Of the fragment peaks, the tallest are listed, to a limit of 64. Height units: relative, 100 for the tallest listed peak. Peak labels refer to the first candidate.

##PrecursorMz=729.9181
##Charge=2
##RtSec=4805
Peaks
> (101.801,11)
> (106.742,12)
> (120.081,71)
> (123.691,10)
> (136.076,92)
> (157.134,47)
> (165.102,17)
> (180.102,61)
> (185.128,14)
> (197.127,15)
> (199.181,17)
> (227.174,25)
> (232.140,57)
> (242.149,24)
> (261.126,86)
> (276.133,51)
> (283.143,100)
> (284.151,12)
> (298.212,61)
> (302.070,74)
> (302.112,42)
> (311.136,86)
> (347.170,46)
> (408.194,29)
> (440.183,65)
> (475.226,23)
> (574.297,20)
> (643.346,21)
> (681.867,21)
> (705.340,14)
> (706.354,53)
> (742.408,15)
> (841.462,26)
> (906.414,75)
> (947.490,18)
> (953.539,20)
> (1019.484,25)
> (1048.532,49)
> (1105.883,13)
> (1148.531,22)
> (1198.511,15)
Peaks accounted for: 199.181 a2+, 227.174 b2+, 298.212 b3+, 706.354 y6+, 947.490 y8+, 1048.532 y9+
Best match: LLAITQLTSTNQR, probable, 90%
Mods: none
Chemical formula: C62H111N19O21
Calculated monoisotopic mass: 1457.8202 Da
Precursor error: +1.0 ppm
Bonds covered: 5 of 12
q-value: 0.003
Neutral mass: 1457.822 Da
Order not fixed by the main ion series: Q6-L7, T8-R13

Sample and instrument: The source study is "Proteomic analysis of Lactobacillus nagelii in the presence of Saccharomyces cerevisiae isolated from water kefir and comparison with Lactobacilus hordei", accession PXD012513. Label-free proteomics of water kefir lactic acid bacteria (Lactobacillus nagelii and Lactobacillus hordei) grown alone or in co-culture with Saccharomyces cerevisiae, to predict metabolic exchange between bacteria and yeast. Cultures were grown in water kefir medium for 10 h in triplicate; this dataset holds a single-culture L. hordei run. Sample conditions: organism: Liquorilactobacillus hordei; strain: TMW 1.1822; material: whole culture cells; treatment: none (single culture); time: 10 hour; medium: water kefir medium. The proteins were cleaved with trypsin. The peptide ions were fragmented by HCD; the mass spectrometer was Q Exactive HF.